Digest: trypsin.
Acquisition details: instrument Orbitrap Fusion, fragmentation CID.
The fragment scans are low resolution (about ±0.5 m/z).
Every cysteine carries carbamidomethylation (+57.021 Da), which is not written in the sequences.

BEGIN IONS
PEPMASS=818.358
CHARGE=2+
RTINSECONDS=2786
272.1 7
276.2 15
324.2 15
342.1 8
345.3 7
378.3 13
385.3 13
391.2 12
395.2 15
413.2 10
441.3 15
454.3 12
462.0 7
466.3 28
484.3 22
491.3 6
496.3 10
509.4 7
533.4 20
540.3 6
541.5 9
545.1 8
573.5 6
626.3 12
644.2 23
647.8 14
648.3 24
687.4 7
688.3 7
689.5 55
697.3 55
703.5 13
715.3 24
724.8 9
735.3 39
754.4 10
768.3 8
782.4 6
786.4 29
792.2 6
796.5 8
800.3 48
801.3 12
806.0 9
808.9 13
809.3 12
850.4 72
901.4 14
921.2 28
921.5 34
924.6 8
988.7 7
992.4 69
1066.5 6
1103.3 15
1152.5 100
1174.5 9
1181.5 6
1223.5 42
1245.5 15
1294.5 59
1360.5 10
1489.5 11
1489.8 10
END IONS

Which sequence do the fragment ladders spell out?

A precursor at m/z 818.358 with charge 2+ means a neutral mass of 1634.701 Da.

From the C-terminus, the y series, with water plus one proton (19.018) as its origin:
y2 276.2: +257.2 = a gap that may be A + W, or C(+57.02) + P, or E + K/Q, or R + T (this step gives no order)
y3 391.2: +115.0 = D
y5 533.4: +142.2 = a mass that would fit A + A
y6 648.3: +114.9 = D
y7 735.3: +87.0 = S
y8 850.4: +115.1 = D
y9 921.5: +71.1 = A
y10 992.4: +70.9 = A
y11 1152.5: +160.1 = C(+57.02)
y12 1223.5: +71.0 = A
y13 1294.5: +71.0 = A
Remaining mass between the last y ion and MH+: 341.2 = a stretch that the mass alone does not identify

Stepping through the b ions from the N-terminus, beginning from a proton (1.007):
b 342.1: +341.1 = a stretch that the mass alone does not identify
b 413.2: +71.1 = A
b 484.3: +71.1 = A
b 644.2: +159.9 = C(+57.02)
b 715.3: +71.1 = A
b 786.4: +71.1 = A
b 901.4: +115.0 = D
b 1103.3: +201.9 = a gap that may be A + M, or D + S, or T + T (this step gives no order)
b 1174.5: +71.2 = A
b 1245.5: +71.0 = A
b 1360.5: +115.0 = D
b 1489.5: +129.0 = E
Step from the last b ion to MH+ less water: 128.2 = K/Q

That gives (341.1 Da)AACAADSDAADE(K/Q); these steps do not settle the rest.

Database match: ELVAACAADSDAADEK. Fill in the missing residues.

The gap of 341.1 is ELV, calculated 341.195.
Its calculated mass is 1634.709 Da, and the precursor gives 1634.701.

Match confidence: 99%
Annotated peaks: [(276.2, "y2"), (324.2, "b3-H2O"), (342.1, "b3"), (385.3, "a4"), (391.2, "y3"), (395.2, "b4-H2O"), (413.2, "b4"), (466.3, "b5-H2O"), (484.3, "b5"), (533.4, "y5"), (626.3, "b6-H2O"), (644.2, "b6"), (647.8, "y13²⁺"), (648.3, "y6"), (687.4, "a7"), (688.3, "y14-H2O²⁺"), (697.3, "b7-H2O or y14²⁺"), (715.3, "b7"), (735.3, "y7"), (768.3, "b8-H2O"), (786.4, "b8"), (809.3, "precursor-H2O²⁺"), (850.4, "y8"), (901.4, "b9"), (921.5, "y9"), (992.4, "y10"), (1103.3, "b11"), (1152.5, "y11"), (1174.5, "b12"), (1223.5, "y12"), (1245.5, "b13"), (1294.5, "y13"), (1360.5, "b14"), (1489.5, "b15")]